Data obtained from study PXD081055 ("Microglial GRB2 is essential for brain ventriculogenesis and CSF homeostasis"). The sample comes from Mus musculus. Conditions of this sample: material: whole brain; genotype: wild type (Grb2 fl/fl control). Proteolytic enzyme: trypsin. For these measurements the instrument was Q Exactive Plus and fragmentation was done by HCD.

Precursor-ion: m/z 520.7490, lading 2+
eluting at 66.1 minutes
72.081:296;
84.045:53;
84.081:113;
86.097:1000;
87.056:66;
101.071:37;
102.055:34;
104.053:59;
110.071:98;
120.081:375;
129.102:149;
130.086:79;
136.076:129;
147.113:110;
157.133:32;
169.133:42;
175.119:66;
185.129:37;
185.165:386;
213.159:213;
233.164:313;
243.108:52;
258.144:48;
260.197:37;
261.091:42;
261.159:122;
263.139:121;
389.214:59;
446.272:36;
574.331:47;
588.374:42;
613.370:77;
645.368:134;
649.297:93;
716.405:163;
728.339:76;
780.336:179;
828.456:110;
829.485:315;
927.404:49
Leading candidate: LFMEMNQK
Probability correct: 0.99
PTMs: none | Chemical formula: C45H73N11O13S2 | Theoretical neutral mass: 1039.4831 Da | Explained intensity: 55% | Backbone bonds with an ion: 5 of 7 | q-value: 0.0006 | Neutral mass: 1039.483 Da | Order taken from the database: E4-M5, N6-Q7
Fragment annotation: {"147.113": "y1", "389.214": "y3", "649.297": "y5", "780.336": "y6", "927.404": "y7", "261.159": "b2", "129.102": "y1-H2O", "130.086": "y1-NH3", "258.144": "y2-NH3", "233.164": "a2", "243.108": "int. NQ", "261.091": "int. ME", "84.045": "imm E-H2O", "84.081": "imm K-NH3", "86.097": "imm L/I", "87.056": "imm N", "101.071": "imm Q", "102.055": "imm E", "104.053": "imm M", "120.081": "imm F"}